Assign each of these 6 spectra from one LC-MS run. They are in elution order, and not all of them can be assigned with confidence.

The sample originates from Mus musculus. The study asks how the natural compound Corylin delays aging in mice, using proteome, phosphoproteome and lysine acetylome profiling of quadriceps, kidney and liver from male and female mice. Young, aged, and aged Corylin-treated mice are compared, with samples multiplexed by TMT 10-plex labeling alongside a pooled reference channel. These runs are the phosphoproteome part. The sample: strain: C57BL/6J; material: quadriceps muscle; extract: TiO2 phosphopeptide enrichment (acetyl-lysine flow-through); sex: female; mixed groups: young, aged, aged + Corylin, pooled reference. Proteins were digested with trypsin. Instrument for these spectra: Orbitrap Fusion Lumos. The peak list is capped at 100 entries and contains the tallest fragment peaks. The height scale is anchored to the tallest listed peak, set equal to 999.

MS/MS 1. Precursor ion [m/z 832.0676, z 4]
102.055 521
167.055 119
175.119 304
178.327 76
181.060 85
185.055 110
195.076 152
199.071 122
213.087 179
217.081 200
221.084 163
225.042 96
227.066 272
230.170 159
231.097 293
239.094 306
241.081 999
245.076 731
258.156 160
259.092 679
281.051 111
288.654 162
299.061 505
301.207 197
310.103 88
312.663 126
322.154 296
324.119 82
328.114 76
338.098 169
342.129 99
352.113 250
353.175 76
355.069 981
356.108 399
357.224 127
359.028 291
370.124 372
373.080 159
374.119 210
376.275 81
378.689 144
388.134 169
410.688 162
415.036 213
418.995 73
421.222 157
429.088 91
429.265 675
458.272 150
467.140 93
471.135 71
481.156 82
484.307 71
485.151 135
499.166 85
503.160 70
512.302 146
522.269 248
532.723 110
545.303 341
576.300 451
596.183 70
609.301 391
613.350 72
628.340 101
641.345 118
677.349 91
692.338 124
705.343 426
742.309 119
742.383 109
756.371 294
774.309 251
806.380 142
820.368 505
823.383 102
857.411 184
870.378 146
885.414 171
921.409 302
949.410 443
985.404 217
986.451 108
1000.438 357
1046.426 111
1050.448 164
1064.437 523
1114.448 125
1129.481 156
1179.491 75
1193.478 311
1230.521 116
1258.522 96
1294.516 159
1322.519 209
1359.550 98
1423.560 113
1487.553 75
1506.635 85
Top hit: (+229.16)-AQM(+15.99)EDEDEEEEEEEDEEDNMSTVM(+31.99)R - low; alternatively (+229.16)-AQM(+15.99)EDEDEEEEEEEDEEDNM(+31.99)STVMR - very low
Positional isomers that this scan does not fully resolve.
From protein: ATP-binding cassette sub-family C member 9 (Abcc9, P70170); Precursor neutral mass: 3324.241 Da
Fragment ions, assuming the first: 102.055 [imm. E] | 175.119 [y1+] | 230.170 [tag ion] | 301.207 [b1+] | 356.108 [internal EDE-H2O] | 370.124 [internal EEE-H2O] | 374.119 [internal EDE] | 388.134 [internal EEE] | 429.265 [b2+] | 503.160 [internal EDEE] | 512.302 [b3-CH4SO+] | 576.300 [b3+] | 641.345 [b4-CH4SO+] | 677.349 [a4+] | 705.343 [b4+] | 756.371 [b5-CH4SO+] | 820.368 [b5+] | 870.378 [y7+] | 885.414 [b6-CH4SO+] | 949.410 [b6+] | 985.404 [y8+] | 1000.438 [b7-CH4SO+] | 1046.426 [b7-H2O+] | 1064.437 [b7+] | 1114.448 [y9+] | 1129.481 [b8-CH4SO+] | 1193.478 [b8+] | 1258.522 [b9-CH4SO+] | 1322.519 [b9+] | 1487.553 [y12+]

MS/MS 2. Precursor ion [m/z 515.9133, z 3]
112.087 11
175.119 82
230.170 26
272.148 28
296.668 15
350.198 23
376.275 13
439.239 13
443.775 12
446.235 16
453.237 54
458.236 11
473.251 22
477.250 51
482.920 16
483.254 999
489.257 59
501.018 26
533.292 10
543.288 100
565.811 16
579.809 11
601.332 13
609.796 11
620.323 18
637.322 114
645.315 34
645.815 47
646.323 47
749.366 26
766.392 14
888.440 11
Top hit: (+229.16)-SFSS(+79.97)Q(+0.98)RPGVDR - moderate
Precursor neutral mass: 1544.718 Da
Fragment ions: 112.087 [imm. R-NH3] | 175.119 [y1+] | 230.170 [tag ion] | 272.148 [y5++] | 350.198 [y6++] | 446.235 [y4+] | 453.237 [b6-H3PO4++] | 483.254 [precursor-H3PO4+++] | 533.292 [b3-H2O+] | 543.288 [y5+] | 579.809 [b9-H3PO4++] | 620.323 [b4-H3PO4+] | 637.322 [b10-H3PO4++] | 749.366 [b5-H3PO4+]

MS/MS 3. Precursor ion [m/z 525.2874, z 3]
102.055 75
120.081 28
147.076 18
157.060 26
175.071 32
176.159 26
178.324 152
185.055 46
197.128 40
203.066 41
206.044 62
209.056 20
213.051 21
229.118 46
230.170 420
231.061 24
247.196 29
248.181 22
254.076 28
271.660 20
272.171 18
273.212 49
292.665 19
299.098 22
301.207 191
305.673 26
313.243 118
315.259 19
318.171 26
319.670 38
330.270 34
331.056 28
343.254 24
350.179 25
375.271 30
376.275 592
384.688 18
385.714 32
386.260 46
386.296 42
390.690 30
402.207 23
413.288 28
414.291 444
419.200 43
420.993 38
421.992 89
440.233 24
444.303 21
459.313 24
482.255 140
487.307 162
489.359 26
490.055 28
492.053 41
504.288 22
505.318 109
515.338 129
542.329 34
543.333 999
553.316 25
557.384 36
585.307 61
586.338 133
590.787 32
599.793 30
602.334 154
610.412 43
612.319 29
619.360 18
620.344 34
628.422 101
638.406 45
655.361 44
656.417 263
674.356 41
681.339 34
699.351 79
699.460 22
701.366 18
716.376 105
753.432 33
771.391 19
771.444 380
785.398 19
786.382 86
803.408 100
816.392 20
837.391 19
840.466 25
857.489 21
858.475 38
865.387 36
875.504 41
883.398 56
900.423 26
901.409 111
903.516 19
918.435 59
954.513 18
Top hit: (+229.16)-ALELDSNN(-17.03)EK(+229.16) - moderate
Precursor neutral mass: 1572.840 Da
Fragment ions: 102.055 [imm. E] | 175.071 [internal DS-CO] | 185.055 [internal DS-H2O] | 203.066 [internal DS] | 229.118 [internal LD] | 230.170 [tag ion] | 273.212 [a1+] | 292.665 [y3-H2O++] | 299.098 [internal SNN(-17.03)] | 301.207 [b1+] | 350.179 [y4-NH3++] | 376.275 [y1+] | 386.296 [a2+] | 402.207 [y5++] | 414.291 [b2+] | 487.307 [y2-H2O+] | 505.318 [y2+] | 515.338 [a3+] | 543.333 [b3+] | 585.307 [y3-NH3+] | 602.334 [y3+] | 628.422 [a4+] | 638.406 [b4-H2O+] | 656.417 [b4+] | 699.351 [y4-NH3+] | 716.376 [y4+] | 753.432 [b5-H2O+] | 771.444 [b5+] | 785.398 [y5-H2O+] | 786.382 [y5-NH3+] | 803.408 [y5+] | 840.466 [b6-H2O+] | 858.475 [b6+] | 900.423 [y6-H2O+] | 901.409 [y6-NH3+] | 918.435 [y6+] | 954.513 [b7-H2O+]

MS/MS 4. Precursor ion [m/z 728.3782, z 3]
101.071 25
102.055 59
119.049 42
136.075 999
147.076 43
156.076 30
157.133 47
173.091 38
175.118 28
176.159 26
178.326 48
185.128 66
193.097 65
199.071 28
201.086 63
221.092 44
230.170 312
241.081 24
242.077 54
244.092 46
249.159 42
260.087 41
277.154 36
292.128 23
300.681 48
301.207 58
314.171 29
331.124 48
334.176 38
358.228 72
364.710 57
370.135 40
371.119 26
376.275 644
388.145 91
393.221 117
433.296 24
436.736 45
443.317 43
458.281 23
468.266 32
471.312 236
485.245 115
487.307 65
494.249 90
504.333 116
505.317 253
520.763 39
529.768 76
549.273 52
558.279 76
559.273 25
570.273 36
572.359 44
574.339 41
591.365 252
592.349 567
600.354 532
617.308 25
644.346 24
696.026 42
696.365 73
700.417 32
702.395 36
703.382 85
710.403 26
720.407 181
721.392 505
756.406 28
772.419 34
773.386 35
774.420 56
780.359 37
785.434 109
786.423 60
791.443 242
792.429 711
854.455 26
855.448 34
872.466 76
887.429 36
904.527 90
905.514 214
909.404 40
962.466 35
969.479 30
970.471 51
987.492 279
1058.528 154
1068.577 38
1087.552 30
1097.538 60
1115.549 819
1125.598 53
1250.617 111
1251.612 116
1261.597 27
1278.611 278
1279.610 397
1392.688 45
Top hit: (+229.16)-AGLEQGSDAGYLAESQ(+0.98)K(+229.16) - high
Modified residues: a TMT 6/10/11-plex tag on the N-terminus, deamidation on Q16 and a TMT 6/10/11-plex tag on K17; Monoisotopic mass: 2182.1159 Da; Intensity explained: 77%; From protein: Trifunctional enzyme subunit alpha, mitochondrial (Hadha, Q8BMS1); Precursor neutral mass: 2182.113 Da
Fragment ions: 101.071 [imm. Q] | 102.055 [imm. E] | 136.075 [imm. Y] | 157.133 [internal LA-CO] | 173.091 [internal AE-CO] | 185.128 [internal LA] | 193.097 [internal GY-CO] | 201.086 [internal AE] | 221.092 [internal GY] | 230.170 [tag ion] | 242.077 [internal GSD-H2O] | 244.092 [internal DAG] | 249.159 [internal YL-CO] | 260.087 [internal GSD] | 277.154 [internal YL] | 292.128 [internal AGY] | 301.207 [b1+] | 314.171 [internal LAE] | 331.124 [internal GSDA] | 334.176 [internal GYL] | 358.228 [b2+] | 376.275 [y1+] | 388.145 [internal QGSD] | 443.317 [a3+] | 471.312 [b3+] | 487.307 [y2-H2O+] | 505.317 [y2+] | 572.359 [a4+] | 574.339 [y3-H2O+] | 592.349 [y3+] | 600.354 [b4+] | 703.382 [y4-H2O+] | 710.403 [b5-H2O+] | 721.392 [y4+] | 774.420 [y5-H2O+] | 785.434 [b6+] | 792.429 [y5+] | 854.455 [b7-H2O+] | 872.466 [b7+] | 905.514 [y6+] | 969.479 [b8-H2O+] | 970.471 [b8-NH3+] | 987.492 [b8+] | 1058.528 [b9+] | 1068.577 [y7+] | 1087.552 [a10+] | 1097.538 [b10-H2O+] | 1115.549 [b10+] | 1125.598 [y8+] | 1250.617 [a11+] | 1251.612 [a11+ M+1] | 1261.597 [b11-NH3+] | 1278.611 [b11+] | 1279.610 [b11+ M+1]

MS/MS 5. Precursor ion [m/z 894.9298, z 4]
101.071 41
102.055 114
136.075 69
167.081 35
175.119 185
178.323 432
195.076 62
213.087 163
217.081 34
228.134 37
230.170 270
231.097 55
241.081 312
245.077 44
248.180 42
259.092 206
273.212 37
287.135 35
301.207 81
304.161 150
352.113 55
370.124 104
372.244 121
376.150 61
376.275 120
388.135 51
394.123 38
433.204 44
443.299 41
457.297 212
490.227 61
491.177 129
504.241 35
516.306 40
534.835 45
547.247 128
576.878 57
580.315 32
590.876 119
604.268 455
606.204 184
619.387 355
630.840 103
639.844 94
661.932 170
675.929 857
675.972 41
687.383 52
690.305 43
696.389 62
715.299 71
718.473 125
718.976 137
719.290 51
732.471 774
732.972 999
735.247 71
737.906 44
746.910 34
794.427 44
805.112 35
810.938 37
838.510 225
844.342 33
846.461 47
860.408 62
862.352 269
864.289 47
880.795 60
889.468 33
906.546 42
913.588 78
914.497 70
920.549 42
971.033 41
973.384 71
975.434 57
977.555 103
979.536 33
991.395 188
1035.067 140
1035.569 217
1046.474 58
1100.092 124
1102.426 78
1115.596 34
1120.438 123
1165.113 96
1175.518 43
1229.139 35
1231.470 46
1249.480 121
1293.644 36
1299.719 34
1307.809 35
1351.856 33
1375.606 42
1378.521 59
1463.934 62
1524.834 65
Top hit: (+229.16)-AAPSK(+229.16)PGLGLLPDYDDEEEEEEEGGGEER as its M+1 isotope - very high
Modified residues: a TMT 6/10/11-plex tag on the N-terminus and a TMT 6/10/11-plex tag on K5; Monoisotopic mass: 3574.6841 Da; Intensity explained: 72%; Precursor neutral mass: 3575.690 Da (M+1 peak)
Fragment ions: 102.055 [imm. E] | 136.075 [imm. Y] | 175.119 [y1+] | 213.087 [internal PD] | 217.081 [internal DE-CO] | 228.134 [internal GLG] | 230.170 [tag ion] | 231.097 [internal EE-CO] | 241.081 [internal EE-H2O] | 245.077 [internal DE] | 259.092 [internal EE] | 273.212 [a1+] | 287.135 [y2-NH3+] | 301.207 [b1+] | 304.161 [y2+] | 370.124 [internal EEE-H2O] | 372.244 [b2+] | 376.150 [internal PDY] | 388.135 [internal EEE] | 394.123 [internal DYD] | 433.204 [y3+] | 457.297 [b5++] | 490.227 [y4+] | 491.177 [internal PDYD] | 547.247 [y5+] | 590.876 [b8++] | 604.268 [y6+] | 606.204 [internal PDYDD] | 619.387 [b9++] | 675.929 [b10++] | 715.299 [y7-H2O+] | 732.471 [b11++] | 732.972 [b11++ M+1] | 735.247 [internal PDYDDE] | 838.510 [b13++] | 844.342 [y8-H2O+] | 862.352 [y8+] | 913.588 [b5+] | 973.384 [y9-H2O+] | 977.555 [b15++] | 991.395 [y9+] | 1035.067 [b16++] | 1035.569 [b16++ M+1] | 1102.426 [y10-H2O+] | 1120.438 [y10+] | 1231.470 [y11-H2O+] | 1249.480 [y11+] | 1378.521 [y12+] | 1463.934 [b11+]

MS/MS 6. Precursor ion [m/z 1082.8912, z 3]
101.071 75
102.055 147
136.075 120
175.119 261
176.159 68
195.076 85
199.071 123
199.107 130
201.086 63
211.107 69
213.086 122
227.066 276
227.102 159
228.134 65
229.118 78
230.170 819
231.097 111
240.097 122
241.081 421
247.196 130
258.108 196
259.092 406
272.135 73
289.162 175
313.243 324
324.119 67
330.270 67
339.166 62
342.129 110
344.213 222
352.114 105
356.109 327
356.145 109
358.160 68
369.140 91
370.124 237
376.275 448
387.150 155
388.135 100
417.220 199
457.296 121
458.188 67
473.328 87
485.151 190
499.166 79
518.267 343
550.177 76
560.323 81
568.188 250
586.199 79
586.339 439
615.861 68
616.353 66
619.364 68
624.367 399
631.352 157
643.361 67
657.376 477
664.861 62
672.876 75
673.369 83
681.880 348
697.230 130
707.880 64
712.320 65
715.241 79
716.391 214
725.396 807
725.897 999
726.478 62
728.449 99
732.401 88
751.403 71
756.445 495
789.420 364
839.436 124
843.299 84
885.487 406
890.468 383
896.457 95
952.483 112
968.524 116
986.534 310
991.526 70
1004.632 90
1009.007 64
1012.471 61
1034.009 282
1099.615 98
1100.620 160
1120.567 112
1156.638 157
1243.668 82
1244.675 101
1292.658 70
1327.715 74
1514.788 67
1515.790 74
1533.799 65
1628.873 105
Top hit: (+229.16)-NLEAVETLGSTSTIC(+45.99)SDK(+229.16)TGTLTQNR as its M+3 isotope - very high
Modified residues: a TMT 6/10/11-plex tag on the N-terminus, methylthio (MMTS) blocking on C15 and a TMT 6/10/11-plex tag on K18; Monoisotopic mass: 3242.6528 Da; Intensity explained: 57%; Precursor neutral mass: 3245.652 Da (M+3 peak)
Fragment ions: 101.071 [imm. Q] | 102.055 [imm. E] | 175.119 [y1+] | 201.086 [internal EA] | 211.107 [internal VE-H2O] | 213.086 [internal ET-H2O] | 229.118 [internal VE] | 230.170 [tag ion] | 231.097 [internal ET] | 272.135 [y2-NH3+] | 289.162 [y2+] | 344.213 [b1+] | 417.220 [y3+] | 457.296 [b2+] | 518.267 [y4+] | 560.323 [internal SDK(+229.16)] | 586.339 [b3+] | 624.367 [y9++] | 631.352 [y5+] | 657.376 [b4+] | 672.876 [y10-H2O++] | 673.369 [y10-NH3++] | 681.880 [y10++] | 716.391 [y11-H2O++] | 725.396 [y11++] | 725.897 [y11++ M+1] | 728.449 [a5+] | 732.401 [y6+] | 756.445 [b5+] | 789.420 [y7+] | 885.487 [b6+] | 890.468 [y8+] | 968.524 [b7-H2O+] | 986.534 [b7+] | 1099.615 [b8+] | 1100.620 [b8+ M+1] | 1120.567 [y19-H2O++] | 1156.638 [b9+] | 1243.668 [b10+] | 1244.675 [b10+ M+1] | 1514.788 [b13-H2O+] | 1515.790 [b13-H2O+ M+1]